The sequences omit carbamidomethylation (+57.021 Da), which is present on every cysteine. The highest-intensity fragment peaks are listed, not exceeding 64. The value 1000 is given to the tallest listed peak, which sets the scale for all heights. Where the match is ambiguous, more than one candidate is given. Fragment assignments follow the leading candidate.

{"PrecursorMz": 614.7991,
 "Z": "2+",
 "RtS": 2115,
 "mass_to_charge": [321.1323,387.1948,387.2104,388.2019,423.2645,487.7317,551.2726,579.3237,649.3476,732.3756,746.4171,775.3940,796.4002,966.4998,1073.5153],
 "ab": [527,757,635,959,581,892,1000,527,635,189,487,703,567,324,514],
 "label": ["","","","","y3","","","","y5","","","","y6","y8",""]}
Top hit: FDGLM(+15.99)PEYLK
Chance of being right: 90%
PTMs: oxidation on M5 | Formula: C57H85N11O17S | Monoisotopic mass: 1227.5846 Da | Share of listed intensity explained: 23% | Backbone bonds with an ion: 4 of 9 | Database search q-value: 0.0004 | Residues whose order the peaks leave open: F1-D2, G3-L4, P6-E7, Y8-K10

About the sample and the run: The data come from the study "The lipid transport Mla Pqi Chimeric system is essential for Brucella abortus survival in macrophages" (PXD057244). The origin of the sample is Brucella abortus. Sample details: material: cell lysate; extract: Strep-tag affinity pull-down of MpcA (MagStrep XT beads). The protein sample was treated with trypsin for digestion. The data come from timsTOF Pro.